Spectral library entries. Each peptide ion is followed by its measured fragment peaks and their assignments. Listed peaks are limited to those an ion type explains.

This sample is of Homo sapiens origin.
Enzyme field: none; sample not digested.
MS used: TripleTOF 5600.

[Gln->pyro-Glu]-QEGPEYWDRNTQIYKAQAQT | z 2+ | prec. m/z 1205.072
271.1400 = 25 internal AQA
284.1210 = 52 internal EGP
298.1010 = 23 b(3)
395.1510 = 23 b(4)
399.1940 = 39 internal AQAQ
399.2340 = 24 internal KAQA
524.2030 = 50 b(5)
646.3390 = 23 y(6)
687.2640 = 26 b(6)
792.3880 = 26 y(7)-NH3
873.3440 = 37 b(7)
972.9510 = 39 b(16)-H2O²⁺
981.9560 = 57 b(16)²⁺
1126.4810 = 30 b(9)-H2O
1144.4611 = 41 b(9)
1359.5430 = 43 b(11)
1421.7150 = 32 y(12)
1459.6190 = 55 a(12)
1487.6219 = 100 b(12)
Confidence in the match: confident